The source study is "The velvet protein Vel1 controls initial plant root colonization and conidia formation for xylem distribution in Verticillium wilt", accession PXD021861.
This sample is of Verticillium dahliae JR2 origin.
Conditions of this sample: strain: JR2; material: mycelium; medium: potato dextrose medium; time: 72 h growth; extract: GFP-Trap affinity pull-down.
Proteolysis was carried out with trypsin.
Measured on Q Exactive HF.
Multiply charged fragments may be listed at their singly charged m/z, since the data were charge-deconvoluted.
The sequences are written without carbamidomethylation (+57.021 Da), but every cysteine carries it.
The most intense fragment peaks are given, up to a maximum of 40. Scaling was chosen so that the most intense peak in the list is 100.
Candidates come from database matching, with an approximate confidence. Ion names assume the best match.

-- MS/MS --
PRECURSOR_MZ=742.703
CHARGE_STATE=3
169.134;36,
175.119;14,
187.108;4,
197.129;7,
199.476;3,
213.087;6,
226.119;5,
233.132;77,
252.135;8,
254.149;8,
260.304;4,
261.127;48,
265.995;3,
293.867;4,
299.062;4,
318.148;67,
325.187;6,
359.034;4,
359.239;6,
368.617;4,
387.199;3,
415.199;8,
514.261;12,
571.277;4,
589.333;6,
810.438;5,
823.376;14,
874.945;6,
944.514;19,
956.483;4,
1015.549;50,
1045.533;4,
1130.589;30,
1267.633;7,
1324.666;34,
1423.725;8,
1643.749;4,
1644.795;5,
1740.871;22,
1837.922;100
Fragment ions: y1 = 175.119, b2-CH4SO = 197.129, internal-GAP = 226.119, a2 = 233.132, internal-PPG = 252.135, b3-CH4SO = 254.149, b2 = 261.127, b3 = 318.148, b4-CH4SO = 325.187, y3 = 359.239, internal-PPGY = 415.199, y5 = 589.333, y9 = 944.514, y10 = 1015.549, y11 = 1130.589, y12 = 1267.633, y13 = 1324.666, y14 = 1423.725, y17 = 1740.871, y18 = 1837.922
First choice: M[+15.9949]IGAPPGYVGHDAGGQLTEALR (confidence 99%)
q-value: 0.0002
Protein: Clp R domain-containing protein (BJF96_g1739, A0A2J8CNB6)
Taxon: Verticillium dahliae
Neutral mass: 2225.087 Da
Residues the ladder does not order: M1-I2, P6-Y8, G14-L17, T18-E19, A20-L21